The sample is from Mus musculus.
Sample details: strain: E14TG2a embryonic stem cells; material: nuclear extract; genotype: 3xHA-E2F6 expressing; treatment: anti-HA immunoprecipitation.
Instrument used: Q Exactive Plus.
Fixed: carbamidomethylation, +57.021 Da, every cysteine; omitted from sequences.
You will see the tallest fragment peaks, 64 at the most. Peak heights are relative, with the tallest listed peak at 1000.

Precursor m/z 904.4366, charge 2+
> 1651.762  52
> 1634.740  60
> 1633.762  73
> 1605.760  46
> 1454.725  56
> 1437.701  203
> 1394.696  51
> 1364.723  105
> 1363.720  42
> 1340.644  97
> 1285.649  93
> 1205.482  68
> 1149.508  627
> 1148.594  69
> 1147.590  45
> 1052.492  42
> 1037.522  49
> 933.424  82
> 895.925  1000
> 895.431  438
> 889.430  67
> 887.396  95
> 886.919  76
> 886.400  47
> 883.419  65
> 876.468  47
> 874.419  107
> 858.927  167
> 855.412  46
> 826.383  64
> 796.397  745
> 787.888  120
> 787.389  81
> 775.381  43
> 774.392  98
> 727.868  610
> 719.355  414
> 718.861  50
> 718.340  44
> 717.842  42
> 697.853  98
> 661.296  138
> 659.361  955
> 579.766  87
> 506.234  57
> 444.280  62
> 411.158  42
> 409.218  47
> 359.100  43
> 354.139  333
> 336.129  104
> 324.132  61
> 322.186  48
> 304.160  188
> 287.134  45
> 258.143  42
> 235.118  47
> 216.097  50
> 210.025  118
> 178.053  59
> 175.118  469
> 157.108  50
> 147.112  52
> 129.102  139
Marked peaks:
y_1: 175.12
y_2: 322.19
y_3: 409.22
y_5: 659.36
y_6: 774.39
y_12: 1454.73
y_12++: 727.87
y_13++: 796.40
b_3: 354.14
b_10: 1149.51
b_14: 1633.76
y_1-H2O: 157.11
y_11-NH3: 1340.64
y_12-NH3: 1437.70
y_12-H2O++: 718.86
y_12-NH3++: 719.36
y_13-H2O++: 787.39
y_13-NH3++: 787.89
b_3-H2O: 336.13
a_14: 1605.76
precursor-H2O++: 895.43
precursor-NH3++: 895.93
int HP: 235.12
b_14 13C: 1634.74
Putative IDs: {"SEHPPLCGRDHLSFR": "99%"}
Calculated mass: 1806.8584 Da; Explained intensity: 70%; Backbone bonds with an ion: 7 of 14; Protein's organism: Mus musculus